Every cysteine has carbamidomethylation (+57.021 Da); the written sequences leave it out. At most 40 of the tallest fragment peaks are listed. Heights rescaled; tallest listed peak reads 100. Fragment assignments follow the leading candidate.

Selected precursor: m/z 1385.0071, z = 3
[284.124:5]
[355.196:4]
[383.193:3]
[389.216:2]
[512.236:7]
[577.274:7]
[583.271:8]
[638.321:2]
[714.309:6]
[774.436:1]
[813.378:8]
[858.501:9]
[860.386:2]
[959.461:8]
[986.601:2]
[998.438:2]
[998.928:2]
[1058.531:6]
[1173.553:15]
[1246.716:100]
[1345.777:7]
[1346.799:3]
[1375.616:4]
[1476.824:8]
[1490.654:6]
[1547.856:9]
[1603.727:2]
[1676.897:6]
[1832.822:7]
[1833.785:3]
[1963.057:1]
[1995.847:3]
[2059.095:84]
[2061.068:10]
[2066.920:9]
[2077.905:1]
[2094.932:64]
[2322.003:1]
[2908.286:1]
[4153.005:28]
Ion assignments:
y8: 858.501
y9 +K: 986.601
y11 +PY: 1246.716
y12 +V: 1345.777
y13 +M: 1476.824
y14 +A: 1547.856
y14++: 774.436
y15 +E: 1676.897
y19: 2059.095
b4: 577.274
b7 +GPE: 860.386
b8 +V: 959.461
b9 +V: 1058.531
b10 +D: 1173.553
b12 +SD: 1375.616
b13 +D: 1490.654
b14 +L: 1603.727
b16 +ND: 1832.822
b17 +Y: 1995.847
b17++: 998.438
b18 +V: 2094.932
b18-NH3: 2077.905
precursor: 4153.005
internal EGP: 284.124
internal GPEV: 383.193
internal PYK: 389.216
internal PEGVE: 512.236
internal PEGVEA: 583.271
Best match: YRQEGPEVVDSDDLNDYVPEGVEAMVPYKGSVVEIVR
Assignment confidence: confident, 99%
Mods: none
Molecular formula: C182H282N46O63S
Monoisotopic mass: 4151.9998 Da
Error: -0.1 ppm
Matched intensity: 89%
Cleavages seen: 18 of 36
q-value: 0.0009
From protein: Inosine-5'-monophosphate dehydrogenase (guaB, A0A060HU17)
Taxon: Nitrososphaera viennensis
Precursor neutral mass: 4151.999 Da
Residues whose order the peaks leave open: Y1-E4, G5-E7, S11-D12, N15-D16, P19-V22, P27-Y28, G30-R37

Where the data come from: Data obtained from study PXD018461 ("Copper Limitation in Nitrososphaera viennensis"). Sample source (organism): Nitrososphaera viennensis EN76. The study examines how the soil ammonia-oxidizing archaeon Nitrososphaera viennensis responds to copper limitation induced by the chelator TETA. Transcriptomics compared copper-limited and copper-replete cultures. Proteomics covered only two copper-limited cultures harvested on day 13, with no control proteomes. Conditions of this sample: strain: EN76; material: cells; treatment: copper limitation (TETA chelator); time: 13 days; extract: TRIzol protein extract. The peptides come from proteins digested with trypsin. Acquired on Q Exactive Plus. Fragment peaks have been charge-reduced to 1+ wherever their charge could be determined.